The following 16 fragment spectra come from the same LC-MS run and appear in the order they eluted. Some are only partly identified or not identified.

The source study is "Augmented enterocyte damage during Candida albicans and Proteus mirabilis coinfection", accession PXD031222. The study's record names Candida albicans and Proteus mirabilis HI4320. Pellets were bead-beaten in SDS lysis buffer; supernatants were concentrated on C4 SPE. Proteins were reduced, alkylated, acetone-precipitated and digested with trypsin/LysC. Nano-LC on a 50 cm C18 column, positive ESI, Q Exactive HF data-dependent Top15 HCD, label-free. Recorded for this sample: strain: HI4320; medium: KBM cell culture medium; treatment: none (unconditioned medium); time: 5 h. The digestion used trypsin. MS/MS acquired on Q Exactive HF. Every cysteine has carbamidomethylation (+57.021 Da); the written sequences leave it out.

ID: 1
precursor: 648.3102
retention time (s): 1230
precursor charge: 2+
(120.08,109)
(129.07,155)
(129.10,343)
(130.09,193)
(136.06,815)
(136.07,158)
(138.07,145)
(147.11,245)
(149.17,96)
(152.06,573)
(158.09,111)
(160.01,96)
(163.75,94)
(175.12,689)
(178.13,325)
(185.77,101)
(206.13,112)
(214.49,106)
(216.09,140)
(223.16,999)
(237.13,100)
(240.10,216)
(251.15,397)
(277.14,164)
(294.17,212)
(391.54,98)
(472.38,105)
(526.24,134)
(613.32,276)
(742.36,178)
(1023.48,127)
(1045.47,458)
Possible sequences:
1. HITSDEPGHFR (0.85)
Theoretical neutral mass: 1294.6054 Da | Cleavages seen: 4 of 10 | Taxon: Proteus mirabilis | Observed mass: 1294.606 Da | Order not fixed by the main ion series: H1-I2, T3-D5, P7-F10
Fragment matches:
Imm-F 120.08
y1-NH3 158.09
y1 175.12
a2 223.16
b2 251.15
y5 613.32
y6 742.36
y9 1045.47

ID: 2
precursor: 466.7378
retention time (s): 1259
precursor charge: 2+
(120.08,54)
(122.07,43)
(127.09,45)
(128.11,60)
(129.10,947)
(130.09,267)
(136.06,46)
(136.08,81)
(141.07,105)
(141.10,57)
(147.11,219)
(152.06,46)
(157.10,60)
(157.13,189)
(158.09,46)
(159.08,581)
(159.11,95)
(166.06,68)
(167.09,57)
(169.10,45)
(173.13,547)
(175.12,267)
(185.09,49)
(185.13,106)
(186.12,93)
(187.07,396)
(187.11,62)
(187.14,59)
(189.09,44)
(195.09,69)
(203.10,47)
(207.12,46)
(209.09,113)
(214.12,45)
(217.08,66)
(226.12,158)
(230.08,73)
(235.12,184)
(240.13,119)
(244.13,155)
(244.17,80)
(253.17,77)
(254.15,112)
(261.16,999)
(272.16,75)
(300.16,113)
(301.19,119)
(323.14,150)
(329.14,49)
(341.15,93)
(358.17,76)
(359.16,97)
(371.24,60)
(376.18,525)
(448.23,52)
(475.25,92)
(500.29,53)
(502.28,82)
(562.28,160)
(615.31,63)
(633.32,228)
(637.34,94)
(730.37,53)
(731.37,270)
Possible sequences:
1. DAIASVN[Deamidated]NK (0.95)
Theoretical neutral mass: 931.4611 Da | Cleavages seen: 7 of 8 | Taxon: Proteus mirabilis | Observed mass: 931.461 Da | Order not fixed by the main ion series: D1-A2
Fragment matches:
y1-H2O 129.10
y1-NH3 130.09
y1 147.11
internal AI-CO 157.13
a2 159.08
internal SV-CO 159.11
internal SV-H2O 169.10
internal AI 185.13
b2 187.07
internal SV 187.11
internal N[Deamidated]N 230.08
y2-NH3 244.13
y2 261.16
a3 272.16
b3 300.16
internal VN[Deamidated]N 329.14
y3-H2O 358.17
y3-NH3 359.16
y3 376.18
y4 475.25
y5 562.28
y6-H2O 615.31
y6 633.32

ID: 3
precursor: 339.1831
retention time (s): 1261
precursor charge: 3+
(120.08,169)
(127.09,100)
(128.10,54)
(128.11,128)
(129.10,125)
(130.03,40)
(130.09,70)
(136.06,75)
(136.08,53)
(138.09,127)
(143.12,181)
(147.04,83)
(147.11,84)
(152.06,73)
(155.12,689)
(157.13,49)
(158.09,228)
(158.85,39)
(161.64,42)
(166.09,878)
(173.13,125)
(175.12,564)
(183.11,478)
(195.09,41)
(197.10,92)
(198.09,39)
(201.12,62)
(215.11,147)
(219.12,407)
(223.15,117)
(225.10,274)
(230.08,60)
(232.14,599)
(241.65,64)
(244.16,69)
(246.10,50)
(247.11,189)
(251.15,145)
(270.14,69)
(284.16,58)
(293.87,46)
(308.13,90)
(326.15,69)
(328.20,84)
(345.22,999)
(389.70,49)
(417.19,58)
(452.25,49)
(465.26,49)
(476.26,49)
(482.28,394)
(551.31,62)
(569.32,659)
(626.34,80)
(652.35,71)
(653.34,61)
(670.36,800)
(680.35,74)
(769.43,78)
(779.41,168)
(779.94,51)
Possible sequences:
1. VM[Oxidation]VTSHLGR (0.99)
Theoretical neutral mass: 1014.5280 Da | Cleavages seen: 7 of 8 | Taxon: Proteus mirabilis | Observed mass: 1014.527 Da | Order not fixed by the main ion series: V1-M2
Fragment matches:
y1-NH3 158.09
internal VT-CO 173.13
y1 175.12
b2-CH4SO 183.11
internal SH-CO 197.10
internal VT 201.12
y2-NH3 215.11
a2 219.12
internal HL-CO 223.15
internal SH 225.10
y2 232.14
y4++ 241.65
b2 247.11
internal HL 251.15
internal TSH-H2O 308.13
internal TSH 326.15
y3-NH3 328.20
y3 345.22
y4-NH3 465.26
y4 482.28
y5-H2O 551.31
y5 569.32
y6-H2O 652.35
y6-NH3 653.34
y6 670.36
y7 769.43

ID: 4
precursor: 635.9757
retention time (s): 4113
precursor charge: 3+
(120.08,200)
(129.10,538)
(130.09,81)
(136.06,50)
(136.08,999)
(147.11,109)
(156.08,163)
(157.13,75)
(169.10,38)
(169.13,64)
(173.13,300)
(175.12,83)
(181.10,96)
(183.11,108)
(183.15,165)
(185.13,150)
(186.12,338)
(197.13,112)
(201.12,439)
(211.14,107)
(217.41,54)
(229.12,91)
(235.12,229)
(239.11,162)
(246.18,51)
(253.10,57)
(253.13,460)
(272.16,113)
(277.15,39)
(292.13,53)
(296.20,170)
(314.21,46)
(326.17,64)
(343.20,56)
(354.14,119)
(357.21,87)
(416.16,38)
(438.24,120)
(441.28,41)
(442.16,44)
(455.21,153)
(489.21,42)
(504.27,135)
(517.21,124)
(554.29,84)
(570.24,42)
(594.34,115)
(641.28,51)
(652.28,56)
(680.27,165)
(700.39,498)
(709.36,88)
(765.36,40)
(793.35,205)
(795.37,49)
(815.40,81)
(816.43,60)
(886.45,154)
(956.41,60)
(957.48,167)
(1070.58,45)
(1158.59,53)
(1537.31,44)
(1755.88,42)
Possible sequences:
1. THDYYLYQLDGVGKPH (0.99)
Theoretical neutral mass: 1904.9057 Da | Cleavages seen: 11 of 15 | Taxon: Proteus mirabilis | Observed mass: 1904.905 Da | Order not fixed by the main ion series: T1-H2, Q8-L9, G11-V12, G13-K14
Fragment matches:
Imm-Y 136.08
y1 156.08
y2-H2O 235.12
b2 239.11
y2 253.13
b3 354.14
internal HDY 416.16
y4 438.24
internal DYY 442.16
a4 489.21
b4 517.21
y6 594.34
a5 652.28
b5 680.27
y7 709.36
b6 793.35
b7 956.41

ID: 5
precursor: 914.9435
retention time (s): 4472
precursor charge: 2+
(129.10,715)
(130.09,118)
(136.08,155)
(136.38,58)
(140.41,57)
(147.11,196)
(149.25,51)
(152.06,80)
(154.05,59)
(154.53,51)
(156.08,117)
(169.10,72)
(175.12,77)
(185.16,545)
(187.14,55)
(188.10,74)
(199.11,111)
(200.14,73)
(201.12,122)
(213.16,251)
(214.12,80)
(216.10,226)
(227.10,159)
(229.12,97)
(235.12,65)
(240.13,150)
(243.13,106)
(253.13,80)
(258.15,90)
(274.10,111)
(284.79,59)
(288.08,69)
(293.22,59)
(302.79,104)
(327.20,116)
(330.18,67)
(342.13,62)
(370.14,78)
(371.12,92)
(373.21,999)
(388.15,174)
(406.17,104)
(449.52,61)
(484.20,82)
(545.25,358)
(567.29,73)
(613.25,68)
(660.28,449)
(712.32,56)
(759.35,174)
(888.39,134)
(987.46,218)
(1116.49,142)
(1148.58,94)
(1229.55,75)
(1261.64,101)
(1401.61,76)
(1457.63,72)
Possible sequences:
1. LVNTGDIEVEVN[Deamidated]GDPEK (0.99)
Theoretical neutral mass: 1827.8738 Da | Cleavages seen: 11 of 16 | Taxon: Proteus mirabilis | Observed mass: 1827.872 Da | Order not fixed by the main ion series: L1-V2, G5-I7, G13-D14, P15-E16
Fragment matches:
y1-H2O 129.10
y1-NH3 130.09
y1 147.11
a2 185.16
internal NT-CO 188.10
internal PE-CO 199.11
internal DI-CO 201.12
b2 213.16
internal VN 214.12
internal NT 216.10
internal PE 227.10
internal DI 229.12
internal IE 243.13
y2-H2O 258.15
internal TGD 274.10
internal N[Deamidated]GD 288.08
b3 327.20
internal DPE 342.13
y3 373.21
internal NTGD 388.15
y5 545.25
y6 660.28
y7 759.35
y8 888.39
y9 987.46
y10 1116.49
y13 1401.61

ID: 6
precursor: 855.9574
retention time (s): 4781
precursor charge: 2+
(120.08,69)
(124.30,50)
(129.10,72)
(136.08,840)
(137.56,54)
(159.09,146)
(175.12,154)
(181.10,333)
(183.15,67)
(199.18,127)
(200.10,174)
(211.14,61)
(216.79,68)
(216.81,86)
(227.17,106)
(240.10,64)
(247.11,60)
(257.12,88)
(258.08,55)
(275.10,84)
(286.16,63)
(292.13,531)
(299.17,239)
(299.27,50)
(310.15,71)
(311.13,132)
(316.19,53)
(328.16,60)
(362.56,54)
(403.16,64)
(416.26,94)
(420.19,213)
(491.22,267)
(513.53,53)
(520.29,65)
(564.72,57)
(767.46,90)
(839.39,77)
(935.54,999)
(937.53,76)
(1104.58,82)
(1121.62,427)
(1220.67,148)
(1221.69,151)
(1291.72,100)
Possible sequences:
1. YQQAVWPATHLAGIR (0.99)
Theoretical neutral mass: 1709.9002 Da | Cleavages seen: 8 of 14 | Taxon: Proteus mirabilis | Observed mass: 1709.900 Da | Order not fixed by the main ion series: Y1-Q2, P7-A8, T9-L11, A12-I14
Fragment matches:
Imm-Y 136.08
Imm-W 159.09
y1 175.12
internal QA 200.10
internal QQ 257.12
b2-NH3 275.10
internal VW 286.16
b2 292.13
internal QAV 299.17
internal ATH 310.15
internal QQA 328.16
b3-NH3 403.16
y4 416.26
b3 420.19
b4 491.22
internal PATHL 520.29
y7 767.46
y9 935.54
y10-NH3 1104.58
y10 1121.62
y12 1291.72

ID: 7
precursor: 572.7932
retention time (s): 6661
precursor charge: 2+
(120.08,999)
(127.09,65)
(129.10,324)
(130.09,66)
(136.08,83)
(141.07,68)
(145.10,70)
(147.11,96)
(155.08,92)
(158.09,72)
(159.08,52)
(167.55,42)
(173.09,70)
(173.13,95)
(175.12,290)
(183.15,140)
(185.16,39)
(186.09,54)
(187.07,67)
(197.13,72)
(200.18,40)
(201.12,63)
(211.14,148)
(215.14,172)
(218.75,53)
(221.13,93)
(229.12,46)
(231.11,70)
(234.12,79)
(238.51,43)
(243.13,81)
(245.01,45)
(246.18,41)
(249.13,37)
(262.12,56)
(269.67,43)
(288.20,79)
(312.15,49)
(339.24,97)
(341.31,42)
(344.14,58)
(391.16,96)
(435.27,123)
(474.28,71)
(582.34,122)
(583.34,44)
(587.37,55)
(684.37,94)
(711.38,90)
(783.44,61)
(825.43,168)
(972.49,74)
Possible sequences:
1. ATFNEFFIR (0.99)
Theoretical neutral mass: 1143.5713 Da | Cleavages seen: 7 of 8 | Taxon: Proteus mirabilis | Observed mass: 1143.572 Da | Order not fixed by the main ion series: A1-T2
Fragment matches:
Imm-F 120.08
a2 145.10
b2-H2O 155.08
y1-NH3 158.09
b2 173.09
y1 175.12
internal FN-CO 234.12
internal FN 262.12
y2 288.20
internal FNE 391.16
y3 435.27
y4 582.34
y5 711.38
y6 825.43
y7 972.49

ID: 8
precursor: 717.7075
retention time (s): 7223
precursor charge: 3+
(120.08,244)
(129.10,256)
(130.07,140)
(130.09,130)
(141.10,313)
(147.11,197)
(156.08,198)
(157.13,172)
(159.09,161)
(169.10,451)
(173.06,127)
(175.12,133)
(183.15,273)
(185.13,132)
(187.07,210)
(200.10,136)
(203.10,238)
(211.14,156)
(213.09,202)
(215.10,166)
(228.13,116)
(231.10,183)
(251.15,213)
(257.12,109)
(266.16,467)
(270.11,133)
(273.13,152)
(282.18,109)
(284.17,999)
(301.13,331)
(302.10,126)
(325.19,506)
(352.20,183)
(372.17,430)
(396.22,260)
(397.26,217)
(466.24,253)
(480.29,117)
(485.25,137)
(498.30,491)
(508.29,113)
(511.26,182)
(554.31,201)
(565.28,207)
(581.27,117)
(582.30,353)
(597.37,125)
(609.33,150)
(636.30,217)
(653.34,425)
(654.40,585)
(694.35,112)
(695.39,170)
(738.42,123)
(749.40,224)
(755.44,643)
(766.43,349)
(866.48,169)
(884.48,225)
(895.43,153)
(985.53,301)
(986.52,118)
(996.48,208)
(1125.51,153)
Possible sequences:
1. APINWAIVN[Deamidated]GETETGVTLHK (0.90)
Theoretical neutral mass: 2150.1008 Da | Cleavages seen: 15 of 19 | Taxon: Proteus mirabilis | Observed mass: 2150.101 Da | Order not fixed by the main ion series: A1-P2, V8-E11
Fragment matches:
y1-H2O 129.10
y1-NH3 130.09
a2 141.10
y1 147.11
internal AI-CO 157.13
Imm-W 159.09
b2 169.10
internal N[Deamidated]G 173.06
internal PI-CO 183.15
internal AI 185.13
internal GE 187.07
internal ET-CO 203.10
internal PI 211.14
internal ET-H2O 213.09
internal VN[Deamidated] 215.10
internal IN 228.13
internal ET 231.10
internal LH 251.15
y2-H2O 266.16
internal NW-CO 273.13
b3 282.18
y2 284.17
internal NW 301.13
internal N[Deamidated]GE 302.10
internal PIN 325.19
internal TLH 352.20
internal NWA 372.17
b4 396.22
y3 397.26
y4-H2O 480.29
internal INWA 485.25
y4 498.30
internal PINW 511.26
a5 554.31
b5-NH3 565.28
b5 582.30
y5 597.37
b6 653.34
y6 654.40
internal PINWAI 695.39
y7-NH3 738.42
b7-NH3 749.40
y7 755.44
b7 766.43
y8 884.48
y9 985.53

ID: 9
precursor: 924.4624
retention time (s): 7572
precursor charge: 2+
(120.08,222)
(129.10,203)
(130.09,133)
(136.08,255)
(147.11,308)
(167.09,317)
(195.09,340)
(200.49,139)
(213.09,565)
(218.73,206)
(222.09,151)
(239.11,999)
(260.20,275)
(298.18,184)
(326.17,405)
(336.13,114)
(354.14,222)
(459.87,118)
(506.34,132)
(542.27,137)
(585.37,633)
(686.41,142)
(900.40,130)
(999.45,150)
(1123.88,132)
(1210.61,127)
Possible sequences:
1. THN[Deamidated]QGVFDVYTPDILK (0.99)
Theoretical neutral mass: 1846.9101 Da | Cleavages seen: 7 of 15 | Taxon: Proteus mirabilis | Observed mass: 1846.910 Da | Order not fixed by the main ion series: T1-H2, Q4-V9, P12-I14
Fragment matches:
Imm-F 120.08
y1-H2O 129.10
y1-NH3 130.09
Imm-Y 136.08
y1 147.11
internal PD 213.09
b2 239.11
y2 260.20
internal PDI 326.17
b3-H2O 336.13
b3 354.14
y5 585.37
y6 686.41
b9 999.45

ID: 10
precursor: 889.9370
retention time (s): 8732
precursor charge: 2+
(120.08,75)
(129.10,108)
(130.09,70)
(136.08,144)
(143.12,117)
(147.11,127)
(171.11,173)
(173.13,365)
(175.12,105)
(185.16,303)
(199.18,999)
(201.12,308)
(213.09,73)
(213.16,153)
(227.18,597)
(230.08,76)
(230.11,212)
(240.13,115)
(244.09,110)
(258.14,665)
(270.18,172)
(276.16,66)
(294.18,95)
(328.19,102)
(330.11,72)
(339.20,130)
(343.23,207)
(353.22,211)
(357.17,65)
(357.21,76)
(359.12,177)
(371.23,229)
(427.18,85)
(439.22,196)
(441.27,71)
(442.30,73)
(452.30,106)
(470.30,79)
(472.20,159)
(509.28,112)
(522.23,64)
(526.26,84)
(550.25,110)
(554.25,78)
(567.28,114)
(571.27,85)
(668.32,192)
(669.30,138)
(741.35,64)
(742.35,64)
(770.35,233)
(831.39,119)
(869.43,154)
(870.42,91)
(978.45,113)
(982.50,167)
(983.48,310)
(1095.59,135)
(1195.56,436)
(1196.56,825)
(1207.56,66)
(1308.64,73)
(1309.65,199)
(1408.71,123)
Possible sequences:
1. LIVDMTQFYTQYEK (0.99)
Theoretical neutral mass: 1777.8597 Da | Cleavages seen: 10 of 13 | Taxon: Proteus mirabilis | Observed mass: 1777.859 Da | Order not fixed by the main ion series: V3-D4, T6-Q7
Fragment matches:
Imm-F 120.08
y1-H2O 129.10
y1-NH3 130.09
Imm-Y 136.08
y1 147.11
a2 199.18
b2 227.18
y2-H2O 258.14
y2 276.16
internal IVD 328.19
y3 439.22
b4 441.27
y4-NH3 550.25
y4 567.28
y5 668.32
y6 831.39
y7 978.45
b10-NH3 1195.56
y9 1207.56

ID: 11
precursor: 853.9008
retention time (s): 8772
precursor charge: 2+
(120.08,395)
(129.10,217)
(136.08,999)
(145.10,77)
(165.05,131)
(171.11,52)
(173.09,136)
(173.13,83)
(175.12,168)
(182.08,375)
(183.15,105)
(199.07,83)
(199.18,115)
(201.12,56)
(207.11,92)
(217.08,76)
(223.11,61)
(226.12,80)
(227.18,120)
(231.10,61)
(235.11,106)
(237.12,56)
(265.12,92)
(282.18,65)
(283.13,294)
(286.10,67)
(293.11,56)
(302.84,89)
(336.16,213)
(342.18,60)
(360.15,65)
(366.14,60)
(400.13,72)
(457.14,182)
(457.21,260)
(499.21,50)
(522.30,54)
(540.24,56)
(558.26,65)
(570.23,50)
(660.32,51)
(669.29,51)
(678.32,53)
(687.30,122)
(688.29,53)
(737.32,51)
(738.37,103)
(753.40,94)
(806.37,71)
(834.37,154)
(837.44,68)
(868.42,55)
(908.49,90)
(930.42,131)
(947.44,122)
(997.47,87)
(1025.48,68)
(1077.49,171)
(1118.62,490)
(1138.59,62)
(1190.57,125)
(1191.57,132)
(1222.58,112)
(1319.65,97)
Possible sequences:
1. KDPPFDTEFIYATY (0.90)
Theoretical neutral mass: 1705.7876 Da | Cleavages seen: 5 of 13 | Taxon: Proteus mirabilis | Observed mass: 1705.787 Da | Order not fixed by the main ion series: K1-E8, Y11-A12
Fragment matches:
Imm-F 120.08
Imm-Y 136.08
y1 182.08
b2-H2O 226.12
y2-H2O 265.12
y2 283.13
y3-H2O 336.16
internal PPF 342.18
internal PPFDT 558.26
internal PPFDTE 687.30
internal PFDTEF 737.32
b8 930.42
b9 1077.49
b10 1190.57
b10 13C 1191.57

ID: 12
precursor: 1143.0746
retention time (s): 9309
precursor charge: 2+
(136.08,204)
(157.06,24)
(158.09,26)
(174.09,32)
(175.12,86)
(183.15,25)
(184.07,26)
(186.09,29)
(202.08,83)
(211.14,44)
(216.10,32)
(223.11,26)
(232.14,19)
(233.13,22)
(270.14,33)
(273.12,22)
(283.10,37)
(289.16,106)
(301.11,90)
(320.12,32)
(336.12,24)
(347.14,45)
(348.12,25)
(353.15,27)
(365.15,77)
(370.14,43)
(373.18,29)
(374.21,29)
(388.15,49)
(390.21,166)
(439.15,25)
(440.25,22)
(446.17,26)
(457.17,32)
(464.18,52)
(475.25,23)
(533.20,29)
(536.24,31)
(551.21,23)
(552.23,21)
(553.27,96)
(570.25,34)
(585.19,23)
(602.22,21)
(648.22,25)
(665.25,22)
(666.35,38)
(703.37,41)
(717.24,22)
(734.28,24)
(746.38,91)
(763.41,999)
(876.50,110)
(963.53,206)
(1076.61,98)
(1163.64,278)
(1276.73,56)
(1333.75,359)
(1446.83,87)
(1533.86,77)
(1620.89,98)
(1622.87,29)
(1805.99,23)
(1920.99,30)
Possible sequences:
1. NSYN[Deamidated]GQSSIGLSLSIPLYTGGR (0.90)
Theoretical neutral mass: 2284.1335 Da | Cleavages seen: 19 of 21 | Taxon: Proteus mirabilis | Observed mass: 2284.135 Da | Order not fixed by the main ion series: N1-S2, G5-Q6
Fragment matches:
Imm-Y 136.08
y1-NH3 158.09
a2 174.09
y1 175.12
internal IP-CO 183.15
b2-H2O 184.07
internal GQ 186.09
b2 202.08
internal IP 211.14
internal QS 216.10
y2 232.14
internal GQS 273.12
y3 289.16
internal N[Deamidated]GQ 301.11
internal YN[Deamidated]G 336.12
b3-H2O 347.14
b3-NH3 348.12
b3 365.15
y4-NH3 373.18
internal PLY 374.21
y4 390.21
internal YN[Deamidated]GQ 464.18
internal PLYT 475.25
y5-NH3 536.24
y5 553.27
b6 665.25
y6 666.35
b7-H2O 734.28
y7-NH3 746.38
y7 763.41
y8 876.50
y9 963.53
y10 1076.61
y11 1163.64
y12 1276.73
y13 1333.75
y14 1446.83
y15 1533.86
y16 1620.89
y18 1805.99
y19 1920.99

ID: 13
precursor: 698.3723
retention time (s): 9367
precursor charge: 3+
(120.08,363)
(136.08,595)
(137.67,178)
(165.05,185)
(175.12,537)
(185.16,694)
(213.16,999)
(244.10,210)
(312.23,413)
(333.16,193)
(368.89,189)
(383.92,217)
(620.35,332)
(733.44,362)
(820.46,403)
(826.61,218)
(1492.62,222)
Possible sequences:
1. VLVIAN[Deamidated]GAAYGNESLFNALR (0.80)
2. VLVIANGAAYGN[Deamidated]ESLFNALR (0.10)
Taxon: Proteus mirabilis | Observed mass: 2092.095 Da
Fragment matches under the best match:
Imm-F 120.08
Imm-Y 136.08
y1 175.12
a2 185.16
b2 213.16
b3 312.23
internal FNA 333.16
y5 620.35
y6 733.44
y7 820.46

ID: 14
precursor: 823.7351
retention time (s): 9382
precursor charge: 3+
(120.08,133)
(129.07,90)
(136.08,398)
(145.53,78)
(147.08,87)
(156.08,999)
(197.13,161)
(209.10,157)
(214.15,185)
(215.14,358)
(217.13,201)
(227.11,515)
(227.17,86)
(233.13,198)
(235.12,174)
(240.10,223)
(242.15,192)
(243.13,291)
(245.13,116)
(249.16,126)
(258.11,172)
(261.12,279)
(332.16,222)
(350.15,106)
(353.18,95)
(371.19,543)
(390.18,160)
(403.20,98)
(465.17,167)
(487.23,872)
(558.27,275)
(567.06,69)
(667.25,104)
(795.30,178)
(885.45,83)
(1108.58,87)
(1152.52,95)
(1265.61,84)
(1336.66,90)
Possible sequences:
1. IEQLYPFPHDDMAQILAPYAH (0.90)
Theoretical neutral mass: 2468.1835 Da | Cleavages seen: 7 of 20 | Taxon: Proteus mirabilis | Observed mass: 2468.183 Da | Order not fixed by the main ion series: I1-E2, L4-L16
Fragment matches:
Imm-F 120.08
Imm-Y 136.08
y1 156.08
y2-H2O 209.10
internal QL-CO 214.15
a2 215.14
internal PF-CO 217.13
y2 227.11
internal IL 227.17
internal YP-CO 233.13
internal PH 235.12
internal EQ-H2O 240.10
internal QL 242.15
b2 243.13
internal PF 245.13
internal EQ 258.11
internal YP 261.12
internal APY 332.16
internal PHD 350.15
b3-H2O 353.18
b3 371.19
y3 390.18
internal APYA 403.20
internal PHDD 465.17
y4 487.23
y5 558.27
internal PHDDMA 667.25

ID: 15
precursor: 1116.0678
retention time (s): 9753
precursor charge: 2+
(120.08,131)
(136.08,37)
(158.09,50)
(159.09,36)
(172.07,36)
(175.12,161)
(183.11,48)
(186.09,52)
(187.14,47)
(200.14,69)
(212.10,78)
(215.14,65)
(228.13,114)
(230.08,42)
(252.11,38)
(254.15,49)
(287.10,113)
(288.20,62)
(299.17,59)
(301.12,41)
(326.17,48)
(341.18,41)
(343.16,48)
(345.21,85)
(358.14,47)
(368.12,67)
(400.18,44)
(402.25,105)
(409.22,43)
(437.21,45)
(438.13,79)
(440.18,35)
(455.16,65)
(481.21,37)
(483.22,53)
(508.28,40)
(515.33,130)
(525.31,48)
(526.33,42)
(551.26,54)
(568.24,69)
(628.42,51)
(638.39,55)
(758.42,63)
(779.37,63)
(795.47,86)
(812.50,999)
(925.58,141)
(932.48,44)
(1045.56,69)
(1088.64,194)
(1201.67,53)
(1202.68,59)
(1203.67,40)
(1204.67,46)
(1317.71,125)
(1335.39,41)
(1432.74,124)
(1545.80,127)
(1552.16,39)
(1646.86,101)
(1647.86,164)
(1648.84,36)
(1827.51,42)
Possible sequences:
1. NAN[Deamidated]GNLTLDNDYIPSLLNIR (0.90)
Theoretical neutral mass: 2230.1230 Da | Cleavages seen: 16 of 19 | Taxon: Proteus mirabilis | Observed mass: 2230.121 Da | Order not fixed by the main ion series: N1-A2, N5-L6, P14-S15
Fragment matches:
Imm-Y 136.08
a2 158.09
internal GN 172.07
y1 175.12
b2 186.09
internal LT-CO 187.14
internal NL-CO 200.14
internal LT 215.14
internal NL 228.13
internal DN 230.08
internal N[Deamidated]GN 287.10
y2 288.20
b3 301.12
internal LDN 343.16
b4 358.14
internal N[Deamidated]GNL 400.18
y3 402.25
b5-NH3 455.16
y4 515.33
b6-NH3 568.24
y5 628.42
internal PSLLNI 638.39
y7-NH3 795.47
y7 812.50
y8 925.58
y9 1088.64
y10 1203.67
y10 13C 1204.67
y11 1317.71
y12 1432.74
y13 1545.80
y14 1646.86
y14 13C 1647.86

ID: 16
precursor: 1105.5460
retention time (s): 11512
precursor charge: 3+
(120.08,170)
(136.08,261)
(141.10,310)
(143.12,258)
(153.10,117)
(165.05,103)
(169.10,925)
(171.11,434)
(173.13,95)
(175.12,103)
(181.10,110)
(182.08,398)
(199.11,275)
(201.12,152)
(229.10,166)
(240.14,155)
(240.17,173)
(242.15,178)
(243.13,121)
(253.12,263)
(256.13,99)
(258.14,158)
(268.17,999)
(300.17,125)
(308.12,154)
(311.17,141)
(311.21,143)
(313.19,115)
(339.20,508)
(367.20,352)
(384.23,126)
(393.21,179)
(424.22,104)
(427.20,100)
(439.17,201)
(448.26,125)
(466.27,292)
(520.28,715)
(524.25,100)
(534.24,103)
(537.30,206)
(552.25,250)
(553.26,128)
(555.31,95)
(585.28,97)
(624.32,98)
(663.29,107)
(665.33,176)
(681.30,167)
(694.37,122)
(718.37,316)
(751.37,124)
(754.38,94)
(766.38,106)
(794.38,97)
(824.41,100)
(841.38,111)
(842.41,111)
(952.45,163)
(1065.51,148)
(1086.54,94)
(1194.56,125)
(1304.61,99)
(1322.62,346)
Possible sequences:
1. ISGYMLESALEAGLAAAGLSASFTGPMPTPAVAY (0.90)
Theoretical neutral mass: 3313.6251 Da | Cleavages seen: 13 of 33 | Taxon: Proteus mirabilis | Observed mass: 3313.616 Da | Order not fixed by the main ion series: I1-S2, Y4-M5, S8-A9, A12-G13, L14-M27, P28-T29, P30-V32
Fragment matches:
Imm-F 120.08
Imm-Y 136.08
a2 173.13
y1 182.08
b2 201.12
b3-H2O 240.14
internal AGL 242.15
y2 253.12
internal TGP 256.13
b3 258.14
internal PAV 268.17
internal SGY 308.12
internal AGLA 313.19
internal PAVA 339.20
internal PTPA 367.20
internal PMPT 427.20
internal SGYM 439.17
y5 520.28
a5 524.25
b5-H2O 534.24
internal PTPAVA 537.30
b5 552.25
b6 665.33
y7 718.37
a7 766.38
b7 794.38
b9 952.45
b10 1065.51
y11-H2O 1086.54
b11 1194.56
b13-H2O 1304.61
b13 1322.62